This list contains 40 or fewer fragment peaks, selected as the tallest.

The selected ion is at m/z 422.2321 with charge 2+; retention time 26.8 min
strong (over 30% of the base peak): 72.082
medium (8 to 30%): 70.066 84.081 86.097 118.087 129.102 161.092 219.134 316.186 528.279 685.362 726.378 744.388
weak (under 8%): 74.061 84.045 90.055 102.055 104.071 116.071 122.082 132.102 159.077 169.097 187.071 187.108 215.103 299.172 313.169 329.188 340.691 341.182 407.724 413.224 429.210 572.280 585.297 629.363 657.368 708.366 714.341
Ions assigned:
118.087  y1
219.134  y2
316.186  y3
629.363  y6
744.388  y7
215.103  b2
528.279  b5
313.169  b6 2+
726.378  b7
708.366  b7-H2O
187.108  a2
413.224  precursor-H2O 2+
169.097  AP internal
429.210  DKNA internal
70.066  Imm-P
72.082  Imm-V
74.061  Imm-T
84.081  Imm-K-NH3
Peptide call: VDKNAPTV, probability 98%
Calculated monoisotopic mass: 842.4498 Da; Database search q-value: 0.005; Protein: Coronin-1A (CORO1A, P31146); Protein's organism: Homo sapiens

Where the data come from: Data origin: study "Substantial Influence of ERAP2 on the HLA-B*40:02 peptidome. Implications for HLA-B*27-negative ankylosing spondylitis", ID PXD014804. Sample from Homo sapiens. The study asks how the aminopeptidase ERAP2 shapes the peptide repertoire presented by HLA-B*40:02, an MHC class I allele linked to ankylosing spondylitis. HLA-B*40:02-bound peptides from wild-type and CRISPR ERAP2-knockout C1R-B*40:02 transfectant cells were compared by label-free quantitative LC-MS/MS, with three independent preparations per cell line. Recorded for this sample: strain: HMy2.C1R transfected with HLA-B*40:02; material: B lymphoblastoid cells; extract: HLA class I-bound peptides (W6/32 immunoaffinity, acid elution). No protease digestion was performed before the peptides were measured. Note that the data were acquired on Q Exactive with HCD fragmentation.